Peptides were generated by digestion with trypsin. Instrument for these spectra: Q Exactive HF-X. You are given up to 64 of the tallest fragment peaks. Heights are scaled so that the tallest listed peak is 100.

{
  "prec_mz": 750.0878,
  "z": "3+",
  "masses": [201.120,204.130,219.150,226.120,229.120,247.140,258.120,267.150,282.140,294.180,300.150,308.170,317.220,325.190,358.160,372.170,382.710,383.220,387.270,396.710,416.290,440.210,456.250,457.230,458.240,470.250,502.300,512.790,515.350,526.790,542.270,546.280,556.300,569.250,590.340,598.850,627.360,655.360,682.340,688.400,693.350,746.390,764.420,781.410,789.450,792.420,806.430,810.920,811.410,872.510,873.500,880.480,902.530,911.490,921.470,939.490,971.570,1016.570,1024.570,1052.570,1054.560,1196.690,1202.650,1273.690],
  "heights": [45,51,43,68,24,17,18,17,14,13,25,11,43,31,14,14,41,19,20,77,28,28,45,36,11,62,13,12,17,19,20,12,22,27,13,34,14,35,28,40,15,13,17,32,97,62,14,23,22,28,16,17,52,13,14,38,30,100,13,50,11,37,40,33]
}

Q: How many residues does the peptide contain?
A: A total of 20 residues.

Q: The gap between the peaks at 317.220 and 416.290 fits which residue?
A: The residue matching the gap of 99.070 is valine (V), residue mass 99.068.

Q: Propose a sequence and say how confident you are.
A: FVTHGIHFLPQVDEIVVLGK, 99%

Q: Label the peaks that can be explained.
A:
b7 2+: 396.710
b7: 792.420
b8 2+: 470.250
b9: 1052.570
a2: 219.150
y3: 317.220
b8: 939.490
y11: 1196.690
internal VDEI: 457.230
b6: 655.360
y11 2+: 598.850
internal PQV: 325.190
y9: 971.570
y4: 416.290
y8: 872.510
internal PQVDEI: 682.340
b14 2+: 810.920
b5: 542.270
b9 2+: 526.790
y5: 515.350
a7: 764.420
b2: 247.140
y16-H2O 2+: 873.500
internal DEI: 358.160
b8-H2O: 921.470
a6: 627.360
a9: 1024.570
b13 2+: 746.390
y11-NH3 2+: 590.340
a8: 911.490
internal HGI: 308.170

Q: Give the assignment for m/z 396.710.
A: At m/z 396.710 the ion is b7 2+, which denotes the first 7 residues (FVTHGIH), charge 2+.

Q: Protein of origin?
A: ATP-binding cassette sub-family C member 2 (Abcc2, Q63120), residues 813 to 832 (shared; other genes: 1).

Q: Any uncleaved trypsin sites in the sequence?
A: None present.

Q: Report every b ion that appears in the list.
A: b2, b5, b6, b7, b8, b9, b13 and b14.